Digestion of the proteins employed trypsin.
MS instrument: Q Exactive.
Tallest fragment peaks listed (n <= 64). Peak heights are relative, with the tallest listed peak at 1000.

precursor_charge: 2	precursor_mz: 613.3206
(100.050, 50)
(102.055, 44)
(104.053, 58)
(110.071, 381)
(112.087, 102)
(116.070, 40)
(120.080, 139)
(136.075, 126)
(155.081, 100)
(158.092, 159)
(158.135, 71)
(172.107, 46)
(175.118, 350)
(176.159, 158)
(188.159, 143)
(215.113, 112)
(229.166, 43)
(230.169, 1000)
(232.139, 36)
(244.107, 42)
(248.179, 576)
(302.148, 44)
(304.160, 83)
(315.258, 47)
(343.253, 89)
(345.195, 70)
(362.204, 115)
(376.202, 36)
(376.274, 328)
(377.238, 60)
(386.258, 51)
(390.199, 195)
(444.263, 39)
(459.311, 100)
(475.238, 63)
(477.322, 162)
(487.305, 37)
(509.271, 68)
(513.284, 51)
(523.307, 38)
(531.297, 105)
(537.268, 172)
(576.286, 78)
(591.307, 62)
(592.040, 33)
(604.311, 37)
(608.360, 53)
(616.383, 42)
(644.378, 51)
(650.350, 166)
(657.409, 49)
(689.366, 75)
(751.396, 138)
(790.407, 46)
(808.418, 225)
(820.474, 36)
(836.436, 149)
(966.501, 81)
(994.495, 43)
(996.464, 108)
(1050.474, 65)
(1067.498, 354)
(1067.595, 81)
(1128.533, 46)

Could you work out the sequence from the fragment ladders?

The precursor m/z of 613.3206 at charge 2+ translates to a neutral mass of 1224.627 Da.

Start at 19.018 (water plus a proton) and follow the y series from the C-terminus:
y1 175.118: +156.100 = R
y2 232.139: +57.021 = G
y4 475.238: +243.099 = a mass that would fit D + Q, or E + N, or G + W
y5 576.286: +101.048 = T
y6 689.366: +113.080 = L/I
y7 836.436: +147.070 = F
Whole peptide (MH+) minus the last y ion: 389.20 = C(+57.02) with the terminal +229.16

The b ladder begins at 1.007 (a proton) and is read from the N-terminus:
b1 390.199: +389.192 = C(+57.02) with the terminal +229.16
b2 537.268: +147.069 = F
b3 650.350: +113.082 = L/I
b4 751.396: +101.046 = T
b5 808.418: +57.022 = G
b6 994.495: +186.077 = W
Remaining mass between the last b ion and MH+ - H2O: 213.13 = a mass that would fit G + R, or N + V

The matched peptide is [TMT6plex]-C[Carbamidomethyl]FITGWGR, calculated mass 1224.628 Da. The mass differences alone cannot distinguish L from I.

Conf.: near certain, 99%
Annotation: 175.118: y1; 232.139: y2; 475.238: y4; 576.286: y5; 689.366: y6; 836.436: y7; 390.199: b1; 537.268: b2; 650.350: b3; 751.396: b4; 808.418: b5; 994.495: b6; 158.092: y1-NH3; 215.113: y2-NH3; 790.407: b5-H2O; 362.204: a1; 509.271: a2; 966.501: a6; 604.311: prec-H2O 2+; 112.087: immonium R-NH3; 120.080: immonium F; 230.169: whole tag